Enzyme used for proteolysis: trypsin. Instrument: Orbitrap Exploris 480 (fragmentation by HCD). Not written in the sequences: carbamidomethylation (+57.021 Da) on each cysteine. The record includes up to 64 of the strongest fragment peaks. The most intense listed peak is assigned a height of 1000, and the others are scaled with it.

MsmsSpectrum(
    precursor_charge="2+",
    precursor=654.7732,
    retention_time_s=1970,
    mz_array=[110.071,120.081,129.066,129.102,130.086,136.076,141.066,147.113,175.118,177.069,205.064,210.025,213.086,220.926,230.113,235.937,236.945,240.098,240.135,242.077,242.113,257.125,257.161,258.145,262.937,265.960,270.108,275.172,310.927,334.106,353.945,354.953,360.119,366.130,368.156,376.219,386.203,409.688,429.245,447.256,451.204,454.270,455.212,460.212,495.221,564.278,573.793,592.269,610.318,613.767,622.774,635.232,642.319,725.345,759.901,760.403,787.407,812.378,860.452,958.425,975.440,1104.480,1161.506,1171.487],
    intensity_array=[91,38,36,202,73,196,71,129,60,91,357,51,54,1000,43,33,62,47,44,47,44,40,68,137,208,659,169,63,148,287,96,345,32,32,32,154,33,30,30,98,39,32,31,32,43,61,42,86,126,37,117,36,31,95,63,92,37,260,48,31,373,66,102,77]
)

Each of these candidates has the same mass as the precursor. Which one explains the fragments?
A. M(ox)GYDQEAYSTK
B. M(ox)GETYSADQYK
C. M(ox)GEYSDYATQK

M(ox)GEYSDYATQK, option C.

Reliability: very high
Peak identities: y8 at 975.440, b2 at 205.064, b3 at 334.106, y7 at 812.378, y1-H2O at 129.102, imm Y at 136.076, b3-CH4SO at 270.108, y3 at 376.219, y2-NH3 at 258.145, y1 at 147.113, y5 at 610.318, parent-CH4SO++ at 622.774, y10 at 1161.506, y4 at 447.256, y6 at 725.345, a2 at 177.069, y1-NH3 at 130.086, b2-CH4SO at 141.066, y2-H2O at 257.161, y9 at 1104.480, y2 at 275.172, b6-CH4SO at 635.232, internal YSD at 366.130, y4-H2O at 429.245